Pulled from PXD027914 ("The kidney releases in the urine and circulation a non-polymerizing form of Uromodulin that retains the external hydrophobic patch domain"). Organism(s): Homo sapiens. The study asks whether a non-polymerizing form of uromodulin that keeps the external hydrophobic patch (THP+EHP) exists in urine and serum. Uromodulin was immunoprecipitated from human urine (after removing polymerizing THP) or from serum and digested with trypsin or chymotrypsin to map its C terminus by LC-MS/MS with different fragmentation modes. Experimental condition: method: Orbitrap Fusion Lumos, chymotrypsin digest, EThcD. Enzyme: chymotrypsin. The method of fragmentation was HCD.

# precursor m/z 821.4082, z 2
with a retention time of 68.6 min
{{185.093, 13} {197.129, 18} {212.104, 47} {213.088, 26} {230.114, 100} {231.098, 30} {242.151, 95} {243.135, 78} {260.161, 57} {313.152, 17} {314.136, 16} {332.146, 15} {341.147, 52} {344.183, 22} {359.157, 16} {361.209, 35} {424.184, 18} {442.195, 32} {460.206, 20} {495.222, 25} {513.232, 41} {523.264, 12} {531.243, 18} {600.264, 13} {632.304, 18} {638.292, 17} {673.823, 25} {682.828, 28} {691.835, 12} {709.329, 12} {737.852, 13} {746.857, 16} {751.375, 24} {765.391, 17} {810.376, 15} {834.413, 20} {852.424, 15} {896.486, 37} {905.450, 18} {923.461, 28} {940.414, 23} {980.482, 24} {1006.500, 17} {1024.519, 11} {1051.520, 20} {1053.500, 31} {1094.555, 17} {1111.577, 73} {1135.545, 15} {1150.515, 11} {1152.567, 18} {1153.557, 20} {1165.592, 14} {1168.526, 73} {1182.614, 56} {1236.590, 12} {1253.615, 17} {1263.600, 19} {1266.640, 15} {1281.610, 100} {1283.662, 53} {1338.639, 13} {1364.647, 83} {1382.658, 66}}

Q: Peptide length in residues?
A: 16 amino acid residues.

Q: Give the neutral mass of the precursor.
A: 1640.802 Da, from (m/z − 1.00728) × 2.

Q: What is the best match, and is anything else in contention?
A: GATETASQGHLDLTQL
Estimated confidence: confident, 99%

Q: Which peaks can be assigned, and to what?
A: 1281.610 -> b13, 230.114 -> b3, 242.151 -> y2-H2O, 1364.647 -> b14-H2O, 243.135 -> y2-NH3, 1111.577 -> y10, 1168.526 -> b12, 1382.658 -> b14, 260.161 -> y2, 1182.614 -> y11, 1283.662 -> y12, 341.147 -> b4-H2O, 212.104 -> b3-H2O, 513.232 -> b6-H2O, 896.486 -> y8, 361.209 -> y3, 442.195 -> b5-H2O, 1053.500 -> b11, 231.098 -> TE internal, 682.828 -> b14-H2O²⁺, 213.088 -> TE-H2O internal, 940.414 -> b10, 344.183 -> y3-NH3, 460.206 -> b5, 1263.600 -> b13-H2O, 531.243 -> b6, 632.304 -> b13-H2O²⁺, 1253.615 -> a13, 1094.555 -> y10-NH3, 359.157 -> b4, 314.136 -> TET-H2O internal, 746.857 -> b15-H2O²⁺, 332.146 -> TET internal, 1266.640 -> y12-NH3, 1165.592 -> y11-NH3, 600.264 -> b7-H2O, 691.835 -> b14²⁺, 1150.515 -> b12-H2O

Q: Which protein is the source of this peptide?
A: Collagen alpha-1(XV) chain (COL15A1, P39059), residues 31 to 46.

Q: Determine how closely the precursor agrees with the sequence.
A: Calculated m/z: 821.4076; error: +0.8 ppm.

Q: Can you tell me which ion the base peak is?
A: mz=1281.610; ion=b13; description=the first 13 residues (GATETASQGHLDL), charge 1+

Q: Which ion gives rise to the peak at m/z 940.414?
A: m/z 940.414: b10, the first 10 residues (GATETASQGH), charge 1+.